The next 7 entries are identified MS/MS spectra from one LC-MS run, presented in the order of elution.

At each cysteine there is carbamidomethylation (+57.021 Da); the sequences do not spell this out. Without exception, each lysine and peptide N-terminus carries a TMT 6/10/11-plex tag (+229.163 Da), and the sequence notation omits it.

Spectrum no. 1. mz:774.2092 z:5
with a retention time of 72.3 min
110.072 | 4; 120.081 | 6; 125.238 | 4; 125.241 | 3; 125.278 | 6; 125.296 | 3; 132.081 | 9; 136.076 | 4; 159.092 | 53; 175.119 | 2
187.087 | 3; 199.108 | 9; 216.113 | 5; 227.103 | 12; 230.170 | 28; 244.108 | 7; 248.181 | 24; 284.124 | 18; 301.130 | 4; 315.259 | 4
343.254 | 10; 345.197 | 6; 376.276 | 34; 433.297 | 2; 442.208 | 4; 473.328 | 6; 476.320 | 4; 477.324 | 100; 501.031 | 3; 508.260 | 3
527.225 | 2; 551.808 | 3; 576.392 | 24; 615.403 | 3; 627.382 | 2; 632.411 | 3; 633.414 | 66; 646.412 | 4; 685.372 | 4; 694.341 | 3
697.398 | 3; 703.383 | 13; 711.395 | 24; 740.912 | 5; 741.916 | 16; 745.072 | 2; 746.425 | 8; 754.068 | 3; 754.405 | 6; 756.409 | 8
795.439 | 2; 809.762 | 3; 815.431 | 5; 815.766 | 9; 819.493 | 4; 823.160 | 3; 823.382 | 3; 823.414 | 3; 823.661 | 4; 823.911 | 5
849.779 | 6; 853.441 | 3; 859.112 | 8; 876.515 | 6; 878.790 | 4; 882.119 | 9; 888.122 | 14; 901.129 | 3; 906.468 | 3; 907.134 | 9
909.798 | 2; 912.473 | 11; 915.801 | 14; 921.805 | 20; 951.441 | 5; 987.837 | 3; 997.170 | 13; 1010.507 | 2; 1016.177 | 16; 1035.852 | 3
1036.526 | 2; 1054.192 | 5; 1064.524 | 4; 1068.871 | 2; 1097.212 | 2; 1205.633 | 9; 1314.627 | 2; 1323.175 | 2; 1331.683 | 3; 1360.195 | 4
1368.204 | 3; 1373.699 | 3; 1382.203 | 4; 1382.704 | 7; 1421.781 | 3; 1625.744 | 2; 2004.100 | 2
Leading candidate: DYWEQLKPASGRPLCPSMSTPEGWGVTK isolated at M+2 99%
Modified residues: only the fixed ones
Elemental formula: C165[13C]12H273N40[15N]3O49S2
Precursor neutral mass: 3866.010 Da (M+2 peak)
Fragment assignments: 136.076 = Imm-Y | 159.092 = Imm-W | 199.108 = TP internal | 216.113 = GW-CO internal | 227.103 = PE internal | 230.170 = intact tag | 244.108 = GW internal | 284.124 = PEG internal | 301.130 = GWG internal | 345.197 = b1 | 376.276 = y1 | 477.324 = y2 | 508.260 = b2 | 527.225 = PEGWG internal | 551.808 = y8++ | 576.392 = y3 | 615.403 = y4-H2O | 633.414 = y4 | 694.341 = b3 | 711.395 = b7++ | 754.068 = b15+++ | 754.405 = b15+++ isotope | 795.439 = b9++ | 815.431 = b17+++ | 815.766 = b17+++ isotope | 819.493 = y5 | 823.382 = b4 | 859.112 = b18+++ | 876.515 = y6 | 888.122 = b19+++ | 921.805 = b20+++ | 951.441 = b5 | 997.170 = b22+++ | 1016.177 = b23+++ | 1036.526 = a6 | 1064.524 = b6 | 1097.212 = b25+++ | 1323.175 = b19-NH3++ | 1331.683 = b19++ | 1373.699 = b20-NH3++ | 1382.203 = b20++ | 1382.704 = b20++ isotope | 1421.781 = b7

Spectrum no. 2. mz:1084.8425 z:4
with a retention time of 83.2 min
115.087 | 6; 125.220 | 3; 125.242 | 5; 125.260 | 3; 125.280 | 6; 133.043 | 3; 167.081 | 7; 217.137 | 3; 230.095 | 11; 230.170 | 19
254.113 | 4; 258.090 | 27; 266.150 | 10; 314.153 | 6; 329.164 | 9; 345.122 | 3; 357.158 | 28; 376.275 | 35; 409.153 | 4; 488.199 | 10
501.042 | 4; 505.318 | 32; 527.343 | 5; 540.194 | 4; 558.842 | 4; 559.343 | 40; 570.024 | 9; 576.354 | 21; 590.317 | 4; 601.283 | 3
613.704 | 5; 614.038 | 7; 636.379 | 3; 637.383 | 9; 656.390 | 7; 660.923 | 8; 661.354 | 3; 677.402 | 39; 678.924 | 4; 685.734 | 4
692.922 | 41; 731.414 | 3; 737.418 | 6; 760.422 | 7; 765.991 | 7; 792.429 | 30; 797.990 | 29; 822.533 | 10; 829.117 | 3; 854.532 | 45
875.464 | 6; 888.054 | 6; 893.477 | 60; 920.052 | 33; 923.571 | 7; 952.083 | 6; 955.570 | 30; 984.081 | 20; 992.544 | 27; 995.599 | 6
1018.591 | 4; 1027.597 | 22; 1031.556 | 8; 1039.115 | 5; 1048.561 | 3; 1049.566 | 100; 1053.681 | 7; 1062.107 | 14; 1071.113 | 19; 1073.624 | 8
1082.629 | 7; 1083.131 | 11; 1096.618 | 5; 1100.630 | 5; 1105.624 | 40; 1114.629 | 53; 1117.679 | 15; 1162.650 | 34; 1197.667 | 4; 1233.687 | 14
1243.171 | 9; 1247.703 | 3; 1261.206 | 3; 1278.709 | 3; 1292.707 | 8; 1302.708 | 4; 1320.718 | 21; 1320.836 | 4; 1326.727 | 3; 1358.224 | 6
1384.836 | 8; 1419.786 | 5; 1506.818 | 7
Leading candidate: M(+15.99)NVAVKPGLPILMAGSSSPCVMLSVSAIGVTDTAEK isolated at M+2 99%
Modified residues: oxidation on M1
Elemental formula: C180[13C]12H328N43[15N]3O57S4
Precursor neutral mass: 4335.341 Da (M+2 peak)
Fragment assignments: 133.043 = Imm-C(cam) | 230.095 = PC-CO internal | 230.170 = intact tag | 258.090 = PC internal | 345.122 = SPC internal | 357.158 = PCV internal | 376.275 = y1 | 488.199 = PCVM internal | 505.318 = y2 | 559.343 = b6++ | 576.354 = y3 | 590.317 = b3 | 601.283 = PCVML internal | 636.379 = b8++ | 661.354 = b4 | 677.402 = y4 | 692.922 = b9++ | 760.422 = b5 | 792.429 = y5 | 797.990 = b11++ | 854.532 = b12++ | 875.464 = y6-H2O | 893.477 = y6 | 920.052 = b13++ | 955.570 = b14++ | 984.081 = b15++ | 992.544 = y7 | 1018.591 = b16-H2O++ | 1027.597 = b16++ | 1031.556 = y8-H2O | 1049.566 = y8 | 1053.681 = b6-CH4SO | 1062.107 = b17-H2O++ | 1071.113 = b17++ | 1105.624 = b18-H2O++ | 1114.629 = b18++ | 1117.679 = b6 | 1162.650 = y9 | 1233.687 = y10 | 1243.171 = b20++ | 1292.707 = b21++ | 1302.708 = y11-H2O | 1320.718 = y11 | 1320.836 = b9-CH4SO | 1358.224 = b22++ | 1384.836 = b9 | 1419.786 = y12 | 1506.818 = y13

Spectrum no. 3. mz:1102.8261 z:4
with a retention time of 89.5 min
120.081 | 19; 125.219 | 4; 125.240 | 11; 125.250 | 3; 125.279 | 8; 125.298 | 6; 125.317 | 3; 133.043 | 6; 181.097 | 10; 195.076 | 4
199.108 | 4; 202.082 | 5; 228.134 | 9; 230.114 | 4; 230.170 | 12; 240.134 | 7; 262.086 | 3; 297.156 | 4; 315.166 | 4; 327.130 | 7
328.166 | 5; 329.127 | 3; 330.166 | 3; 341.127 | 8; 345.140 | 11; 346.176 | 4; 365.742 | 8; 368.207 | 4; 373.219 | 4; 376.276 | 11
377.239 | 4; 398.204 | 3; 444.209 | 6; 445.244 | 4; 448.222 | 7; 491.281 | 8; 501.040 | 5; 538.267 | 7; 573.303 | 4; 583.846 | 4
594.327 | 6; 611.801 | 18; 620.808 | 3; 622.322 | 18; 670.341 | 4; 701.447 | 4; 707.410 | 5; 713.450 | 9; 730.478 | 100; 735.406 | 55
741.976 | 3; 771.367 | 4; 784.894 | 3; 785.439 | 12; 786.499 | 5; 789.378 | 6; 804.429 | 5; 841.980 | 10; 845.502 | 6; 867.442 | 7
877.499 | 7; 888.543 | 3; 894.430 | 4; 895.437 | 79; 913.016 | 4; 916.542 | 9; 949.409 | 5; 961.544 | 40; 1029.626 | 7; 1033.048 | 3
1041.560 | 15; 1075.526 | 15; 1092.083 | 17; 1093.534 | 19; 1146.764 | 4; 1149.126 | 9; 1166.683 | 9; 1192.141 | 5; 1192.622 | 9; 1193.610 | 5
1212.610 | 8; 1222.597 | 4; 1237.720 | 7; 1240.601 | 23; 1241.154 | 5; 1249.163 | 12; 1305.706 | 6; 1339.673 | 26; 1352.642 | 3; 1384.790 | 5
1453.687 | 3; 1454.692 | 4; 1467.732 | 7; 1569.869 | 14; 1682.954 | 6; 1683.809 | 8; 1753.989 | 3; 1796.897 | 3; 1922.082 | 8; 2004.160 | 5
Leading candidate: FNMICPTFVQTDIINSLTCPAALGQFAHLADPTRK isolated at M+2 98%
Modified residues: only the fixed ones
Elemental formula: C191[13C]8H315N49[15N]2O55S3
Precursor neutral mass: 4407.275 Da (M+2 peak)
Fragment assignments: 120.081 = Imm-F | 133.043 = Imm-C(cam) | 181.097 = PT-H2O internal | 199.108 = PT internal | 202.082 = NS internal | 228.134 = VQ internal | 230.114 = QT internal | 230.170 = intact tag | 240.134 = PAA internal | 262.086 = TC internal | 297.156 = INS-H2O internal | 315.166 = INS internal | 327.130 = QTD-H2O internal | 328.166 = PTF-H2O internal | 329.127 = CPA internal | 330.166 = TDI internal | 345.140 = QTD internal | 346.176 = PTF internal | 365.742 = y4++ | 376.276 = y1 | 377.239 = b1 | 444.209 = VQTD internal | 445.244 = PTFV internal | 491.281 = b2 | 573.303 = PTFVQ internal | 583.846 = y8++ | 594.327 = a3 | 622.322 = b3 | 707.410 = a4 | 713.450 = y4-NH3 | 730.478 = y4 | 735.406 = b4 | 785.439 = y12++ | 841.980 = y13++ | 845.502 = y5 | 867.442 = a5 | 877.499 = y14++ | 895.437 = b5 | 913.016 = y15++ | 916.542 = y6 | 961.544 = y16++ | 1029.626 = y7 | 1033.048 = y17-NH3++ | 1041.560 = y17++ | 1075.526 = b7-H2O | 1092.083 = y18++ | 1093.534 = b7 | 1166.683 = y8 | 1192.141 = y20++ | 1212.610 = a8 | 1222.597 = b8-H2O | 1237.720 = y9 | 1240.601 = b8 | 1249.163 = y21++ | 1305.706 = y22++ | 1339.673 = b9 | 1384.790 = y10 | 1467.732 = b10 | 1569.869 = y12 | 1682.954 = y13 | 1683.809 = b12 | 1753.989 = y14 | 1796.897 = b13 | 1922.082 = y16

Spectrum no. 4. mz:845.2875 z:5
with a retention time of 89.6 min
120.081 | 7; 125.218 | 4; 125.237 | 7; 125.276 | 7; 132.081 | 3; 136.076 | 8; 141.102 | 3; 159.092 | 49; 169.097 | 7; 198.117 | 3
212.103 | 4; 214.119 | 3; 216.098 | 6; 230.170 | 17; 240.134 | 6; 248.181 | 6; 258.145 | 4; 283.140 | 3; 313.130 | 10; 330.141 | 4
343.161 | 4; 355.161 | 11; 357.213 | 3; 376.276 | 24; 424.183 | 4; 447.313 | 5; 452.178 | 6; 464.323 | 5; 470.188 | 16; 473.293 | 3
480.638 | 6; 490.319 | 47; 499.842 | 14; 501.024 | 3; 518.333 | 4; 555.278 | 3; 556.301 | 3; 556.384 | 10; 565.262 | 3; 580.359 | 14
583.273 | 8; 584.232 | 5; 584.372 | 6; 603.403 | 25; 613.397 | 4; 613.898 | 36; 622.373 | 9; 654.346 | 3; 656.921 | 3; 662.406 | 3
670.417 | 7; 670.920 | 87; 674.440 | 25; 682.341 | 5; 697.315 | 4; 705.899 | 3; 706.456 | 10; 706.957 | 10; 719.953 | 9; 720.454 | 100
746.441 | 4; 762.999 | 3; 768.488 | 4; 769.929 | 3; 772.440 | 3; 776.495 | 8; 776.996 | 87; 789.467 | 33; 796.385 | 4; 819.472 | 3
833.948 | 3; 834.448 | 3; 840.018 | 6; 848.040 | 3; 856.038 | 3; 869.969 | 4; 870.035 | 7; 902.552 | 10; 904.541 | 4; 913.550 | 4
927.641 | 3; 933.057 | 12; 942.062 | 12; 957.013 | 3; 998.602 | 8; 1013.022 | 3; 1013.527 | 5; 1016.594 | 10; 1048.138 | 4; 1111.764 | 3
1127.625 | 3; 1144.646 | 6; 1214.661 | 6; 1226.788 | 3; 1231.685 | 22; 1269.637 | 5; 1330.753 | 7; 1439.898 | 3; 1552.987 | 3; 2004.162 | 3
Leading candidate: KGGIIAIDNVLWSGLVVNPAADDLVSQNLDALNK isolated at M+2 95%
Modified residues: only the fixed ones
Elemental formula: C181[13C]12H318N45[15N]3O56
Precursor neutral mass: 4221.401 Da (M+2 peak)
Fragment assignments: 141.102 = PA-CO internal | 159.092 = Imm-W | 169.097 = PA internal | 212.103 = NP internal | 214.119 = NV internal | 216.098 = SQ internal | 230.170 = intact tag | 240.134 = PAA internal | 258.145 = SGL internal | 283.140 = NPA internal | 330.141 = SQN internal | 343.161 = IDN internal | 355.161 = PAAD internal | 357.213 = SGLV internal | 376.276 = y1 | 464.323 = b5++ | 470.188 = PAADD internal | 473.293 = y2-NH3 | 490.319 = y2 | 499.842 = b6++ | 556.384 = b7++ | 583.273 = PAADDL internal | 603.403 = y3 | 613.898 = b8++ | 662.406 = b9-NH3++ | 670.920 = b9++ | 674.440 = y4 | 720.454 = b10++ | 768.488 = b11-NH3++ | 772.440 = y5-NH3 | 776.996 = b11++ | 789.467 = y5 | 870.035 = b12++ | 902.552 = y6 | 904.541 = b13-H2O++ | 913.550 = b13++ | 927.641 = b5 | 933.057 = b14-H2O++ | 942.062 = b14++ | 957.013 = y16++ | 998.602 = b15++ | 1016.594 = y7 | 1048.138 = b16++ | 1111.764 = b7 | 1127.625 = y8-NH3 | 1144.646 = y8 | 1214.661 = y9-NH3 | 1226.788 = b8 | 1231.685 = y9 | 1330.753 = y10 | 1439.898 = b10 | 1552.987 = b11

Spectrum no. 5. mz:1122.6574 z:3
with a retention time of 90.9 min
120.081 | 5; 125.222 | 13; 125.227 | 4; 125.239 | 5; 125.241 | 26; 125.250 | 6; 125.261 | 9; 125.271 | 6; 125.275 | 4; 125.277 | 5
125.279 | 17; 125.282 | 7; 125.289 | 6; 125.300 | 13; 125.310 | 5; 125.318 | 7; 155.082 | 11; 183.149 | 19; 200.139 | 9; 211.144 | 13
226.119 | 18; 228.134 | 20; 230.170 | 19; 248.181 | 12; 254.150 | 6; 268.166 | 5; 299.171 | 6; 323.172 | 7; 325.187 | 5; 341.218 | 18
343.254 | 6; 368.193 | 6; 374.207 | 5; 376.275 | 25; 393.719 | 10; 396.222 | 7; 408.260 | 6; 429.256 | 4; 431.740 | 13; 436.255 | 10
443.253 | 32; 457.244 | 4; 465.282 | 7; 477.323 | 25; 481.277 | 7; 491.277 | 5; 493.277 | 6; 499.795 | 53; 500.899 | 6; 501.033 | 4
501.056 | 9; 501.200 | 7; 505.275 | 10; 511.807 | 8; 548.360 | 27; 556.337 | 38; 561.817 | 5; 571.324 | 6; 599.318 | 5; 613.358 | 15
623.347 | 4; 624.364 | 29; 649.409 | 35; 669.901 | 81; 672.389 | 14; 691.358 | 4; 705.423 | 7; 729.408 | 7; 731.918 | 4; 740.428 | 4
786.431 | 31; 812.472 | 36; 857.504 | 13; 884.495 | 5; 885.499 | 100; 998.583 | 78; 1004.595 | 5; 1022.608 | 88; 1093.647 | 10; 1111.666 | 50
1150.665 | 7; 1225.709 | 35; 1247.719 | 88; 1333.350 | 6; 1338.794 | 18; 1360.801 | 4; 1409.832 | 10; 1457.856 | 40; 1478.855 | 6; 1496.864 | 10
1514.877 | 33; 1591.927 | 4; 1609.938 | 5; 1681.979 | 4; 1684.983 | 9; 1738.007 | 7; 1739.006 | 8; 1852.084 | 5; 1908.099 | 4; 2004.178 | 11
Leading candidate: LSGGQGGVIINIASLAGLGPLPGAPIYTATK isolated at M+1 99%
Modified residues: only the fixed ones
Elemental formula: C148[13C]8H260N36[15N]2O43
Precursor neutral mass: 3364.950 Da (M+1 peak)
Fragment assignments: 155.082 = GP internal | 183.149 = PL-CO internal | 200.139 = IN-CO internal | 211.144 = PL internal | 226.119 = PGA internal | 228.134 = IN internal | 230.170 = intact tag | 268.166 = LGP internal | 299.171 = NIA internal | 323.172 = PGAP internal | 325.187 = GLGP internal | 341.218 = IIN internal | 343.254 = b1 | 374.207 = PIY internal | 376.275 = y1 | 436.255 = PLPGA internal | 477.323 = y2 | 511.807 = y7++ | 548.360 = y3 | 599.318 = PGAPIY internal | 624.364 = y10++ | 649.409 = y4 | 672.389 = b5 | 729.408 = b6 | 786.431 = b7 | 812.472 = y5 | 857.504 = a8 | 885.499 = b8 | 998.583 = b9 | 1004.595 = y7-H2O | 1022.608 = y7 | 1093.647 = y8 | 1111.666 = b10 | 1150.665 = y9 | 1225.709 = b11 | 1247.719 = y10 | 1338.794 = b12 | 1360.801 = y11 | 1409.832 = b13 | 1457.856 = y12 | 1478.855 = b14-H2O | 1496.864 = b14 | 1514.877 = y13 | 1591.927 = b15-H2O | 1609.938 = b15 | 1684.983 = y15 | 1738.007 = b17 | 1739.006 = y16-NH3 | 1852.084 = y17-NH3 | 1908.099 = b19

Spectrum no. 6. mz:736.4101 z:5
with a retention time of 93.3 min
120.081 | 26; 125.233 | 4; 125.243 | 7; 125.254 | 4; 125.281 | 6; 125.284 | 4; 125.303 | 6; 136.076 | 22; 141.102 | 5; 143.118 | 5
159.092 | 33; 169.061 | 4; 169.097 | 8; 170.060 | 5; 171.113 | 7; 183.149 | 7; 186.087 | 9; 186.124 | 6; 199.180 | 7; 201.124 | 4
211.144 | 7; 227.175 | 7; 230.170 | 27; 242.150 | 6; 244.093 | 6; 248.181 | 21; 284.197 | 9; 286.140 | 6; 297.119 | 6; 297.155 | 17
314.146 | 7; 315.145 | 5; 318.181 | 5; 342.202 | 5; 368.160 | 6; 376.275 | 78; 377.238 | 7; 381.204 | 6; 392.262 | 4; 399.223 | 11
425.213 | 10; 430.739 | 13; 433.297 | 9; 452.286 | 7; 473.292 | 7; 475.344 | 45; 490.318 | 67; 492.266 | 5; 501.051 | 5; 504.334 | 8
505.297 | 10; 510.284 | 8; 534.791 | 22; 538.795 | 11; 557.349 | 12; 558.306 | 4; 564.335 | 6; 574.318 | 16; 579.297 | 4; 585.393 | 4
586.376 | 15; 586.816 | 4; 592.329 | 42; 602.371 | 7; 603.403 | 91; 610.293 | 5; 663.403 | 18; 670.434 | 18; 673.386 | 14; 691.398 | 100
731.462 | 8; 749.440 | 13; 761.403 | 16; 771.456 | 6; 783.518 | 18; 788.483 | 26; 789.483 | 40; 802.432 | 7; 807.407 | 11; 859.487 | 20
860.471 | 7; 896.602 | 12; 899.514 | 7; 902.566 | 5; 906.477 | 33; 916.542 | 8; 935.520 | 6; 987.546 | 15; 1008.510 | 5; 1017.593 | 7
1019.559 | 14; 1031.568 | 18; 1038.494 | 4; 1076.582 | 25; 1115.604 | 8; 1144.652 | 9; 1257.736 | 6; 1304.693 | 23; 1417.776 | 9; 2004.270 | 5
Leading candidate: FQSVPAQQGQTSPLLQYFGILLDQGQLNK isolated at M+1 98%
Modified residues: only the fixed ones
Elemental formula: C162[13C]8H268N40[15N]2O48
Precursor neutral mass: 3677.014 Da (M+1 peak)
Fragment assignments: 120.081 = Imm-F | 136.076 = Imm-Y | 141.102 = PA-CO internal | 143.118 = GI-CO internal | 169.097 = PA internal | 171.113 = GI internal | 183.149 = PL-CO internal | 186.087 = QG internal | 199.180 = LL-CO internal | 211.144 = PL internal | 227.175 = LL internal | 230.170 = intact tag | 242.150 = LQ internal | 244.093 = DQ internal | 284.197 = GIL internal | 286.140 = TSP internal | 297.155 = PAQ internal | 314.146 = QQG internal | 318.181 = FGI internal | 342.202 = LLD internal | 368.160 = YFG internal | 376.275 = y1 | 377.238 = b1 | 399.223 = TSPL internal | 425.213 = PAQQ internal | 452.286 = PLLQ internal | 473.292 = y2-NH3 | 490.318 = y2 | 505.297 = b2 | 564.335 = a3 | 574.318 = b3-H2O | 585.393 = y3-H2O | 586.376 = y3-NH3 | 592.329 = b3 | 603.403 = y3 | 610.293 = PAQQGQ internal | 663.403 = a4 | 673.386 = b4-H2O | 691.398 = b4 | 731.462 = y4 | 771.456 = y5-NH3 | 788.483 = y5 | 789.483 = y5 isotope | 859.487 = b6 | 899.514 = y6-NH3 | 916.542 = y6 | 987.546 = b7 | 1031.568 = y7 | 1115.604 = b8 | 1144.652 = y8 | 1257.736 = y9

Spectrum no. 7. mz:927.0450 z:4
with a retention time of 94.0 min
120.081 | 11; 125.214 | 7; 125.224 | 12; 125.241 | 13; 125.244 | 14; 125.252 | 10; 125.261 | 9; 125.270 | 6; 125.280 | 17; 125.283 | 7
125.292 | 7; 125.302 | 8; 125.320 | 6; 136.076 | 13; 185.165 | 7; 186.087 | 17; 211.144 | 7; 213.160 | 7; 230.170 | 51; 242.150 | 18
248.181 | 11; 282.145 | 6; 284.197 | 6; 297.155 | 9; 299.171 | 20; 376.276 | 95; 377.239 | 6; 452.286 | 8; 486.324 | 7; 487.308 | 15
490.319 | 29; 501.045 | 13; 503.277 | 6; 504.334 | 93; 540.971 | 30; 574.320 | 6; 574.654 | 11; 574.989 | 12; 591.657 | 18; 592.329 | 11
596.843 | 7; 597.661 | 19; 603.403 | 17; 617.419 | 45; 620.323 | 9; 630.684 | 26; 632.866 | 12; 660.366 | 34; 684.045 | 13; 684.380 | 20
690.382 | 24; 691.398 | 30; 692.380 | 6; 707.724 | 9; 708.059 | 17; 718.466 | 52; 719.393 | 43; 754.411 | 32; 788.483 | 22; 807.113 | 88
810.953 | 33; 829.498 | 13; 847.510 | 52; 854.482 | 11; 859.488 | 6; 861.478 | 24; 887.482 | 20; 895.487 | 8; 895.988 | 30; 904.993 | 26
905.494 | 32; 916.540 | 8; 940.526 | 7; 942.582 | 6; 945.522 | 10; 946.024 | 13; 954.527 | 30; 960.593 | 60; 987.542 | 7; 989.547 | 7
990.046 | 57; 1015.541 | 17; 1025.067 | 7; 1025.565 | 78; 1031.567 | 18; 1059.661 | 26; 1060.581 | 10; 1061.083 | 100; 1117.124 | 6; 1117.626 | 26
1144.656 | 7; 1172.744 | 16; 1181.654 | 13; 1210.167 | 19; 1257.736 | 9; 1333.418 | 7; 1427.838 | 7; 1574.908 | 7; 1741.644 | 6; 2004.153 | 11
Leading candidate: FSVETNKDQLTSVAAALQGLLVLETLQK isolated at M+1 99%
Modified residues: only the fixed ones
Elemental formula: C158[13C]12H286N37[15N]3O50
Precursor neutral mass: 3704.151 Da (M+1 peak)
Fragment assignments: 120.081 = Imm-F | 185.165 = LV-CO internal | 186.087 = QG internal | 213.160 = LV internal | 230.170 = intact tag | 242.150 = QL internal | 284.197 = GLL internal | 299.171 = LQG internal | 376.276 = y1 | 377.239 = b1 | 486.324 = y2-H2O | 487.308 = y2-NH3 | 504.334 = y2 | 617.419 = y3 | 632.866 = b7++ | 690.382 = b8++ | 692.380 = b4 | 718.466 = y4 | 754.411 = b9++ | 810.953 = b10++ | 829.498 = y5-H2O | 847.510 = y5 | 861.478 = b11++ | 895.988 = b12-H2O++ | 904.993 = b12++ | 905.494 = b12++ isotope | 942.582 = y6-H2O | 945.522 = b13-H2O++ | 946.024 = b13-H2O++ isotope | 954.527 = b13++ | 960.593 = y6 | 990.046 = b14++ | 1025.565 = b15++ | 1059.661 = y7 | 1061.083 = b16++ | 1117.626 = b17++ | 1172.744 = y8 | 1181.654 = b18++ | 1210.167 = b19++

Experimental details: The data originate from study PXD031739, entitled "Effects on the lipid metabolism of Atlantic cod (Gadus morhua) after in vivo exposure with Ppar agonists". The sample originates from Gadus morhua. Juvenile male Atlantic cod were injected with the Ppar agonists WY-14,643 or GW501516 at low and high dose, or with solvent control. Liver proteomics with TMT 10-plex labelling was used to study effects on lipid metabolism. Sample conditions: material: liver. Cleaved with trypsin. Peptides were fragmented with HCD and the spectra were recorded on Q Exactive.